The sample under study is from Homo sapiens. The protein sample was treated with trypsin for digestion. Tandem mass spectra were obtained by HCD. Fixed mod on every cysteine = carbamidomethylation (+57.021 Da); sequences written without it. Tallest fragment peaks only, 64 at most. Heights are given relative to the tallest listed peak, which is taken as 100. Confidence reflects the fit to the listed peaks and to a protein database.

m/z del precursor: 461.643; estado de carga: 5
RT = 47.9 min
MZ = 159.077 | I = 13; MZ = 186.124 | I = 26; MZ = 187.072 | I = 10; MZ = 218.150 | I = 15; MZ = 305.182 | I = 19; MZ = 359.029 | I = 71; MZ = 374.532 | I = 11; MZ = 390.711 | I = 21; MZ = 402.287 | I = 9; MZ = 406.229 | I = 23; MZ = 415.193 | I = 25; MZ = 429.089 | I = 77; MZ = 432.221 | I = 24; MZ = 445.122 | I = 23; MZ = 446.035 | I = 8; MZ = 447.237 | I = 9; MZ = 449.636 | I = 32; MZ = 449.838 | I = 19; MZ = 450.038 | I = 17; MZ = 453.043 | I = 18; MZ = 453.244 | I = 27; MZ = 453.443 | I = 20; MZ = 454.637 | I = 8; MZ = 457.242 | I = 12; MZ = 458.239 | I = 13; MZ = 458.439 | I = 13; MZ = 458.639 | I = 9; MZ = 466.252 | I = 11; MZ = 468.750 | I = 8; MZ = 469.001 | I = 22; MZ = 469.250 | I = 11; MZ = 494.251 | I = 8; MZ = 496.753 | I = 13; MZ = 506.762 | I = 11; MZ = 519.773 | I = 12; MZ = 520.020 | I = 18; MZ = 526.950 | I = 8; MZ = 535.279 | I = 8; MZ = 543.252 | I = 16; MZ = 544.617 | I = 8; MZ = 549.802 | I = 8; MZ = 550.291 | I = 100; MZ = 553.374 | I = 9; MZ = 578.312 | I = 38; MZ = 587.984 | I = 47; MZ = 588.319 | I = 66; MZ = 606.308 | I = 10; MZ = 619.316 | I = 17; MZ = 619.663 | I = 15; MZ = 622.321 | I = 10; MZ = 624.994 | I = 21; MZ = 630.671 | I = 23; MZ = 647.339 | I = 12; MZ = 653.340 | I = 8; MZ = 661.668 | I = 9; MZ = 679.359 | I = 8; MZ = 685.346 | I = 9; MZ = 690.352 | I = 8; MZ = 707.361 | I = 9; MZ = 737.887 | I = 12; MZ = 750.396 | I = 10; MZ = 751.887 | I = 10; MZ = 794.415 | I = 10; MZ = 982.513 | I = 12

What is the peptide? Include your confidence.
(+43.01)-GKGEQIAREHGIRFFETSAK
Confidence in the match: 0.99

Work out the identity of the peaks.
218.150 -> y2, 305.182 -> y3, 406.229 -> y4, 415.193 -> b4, 458.239 -> prec-NH3^5, 458.439 -> prec-NH3^5+i, 458.639 -> prec-NH3^5+2i, 494.251 -> int AREH, 506.762 -> b9^2, 543.252 -> b5, 549.802 -> y9^2, 550.291 -> y14^3, 578.312 -> y10^2, 587.984 -> y15^3, 588.319 -> y15^3+i, 630.671 -> y16^3

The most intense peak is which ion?
Peak m/z 550.291 -> y14^3: the last 14 residues (AREHGIRFFETSAK), charge 3+.

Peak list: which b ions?
b4, b5 and b9.

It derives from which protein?
Ras-related protein Rab-10 (RAB10, P61026), residues 135 to 154.

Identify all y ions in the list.
y2, y3, y4, y9, y10, y14, y15 and y16.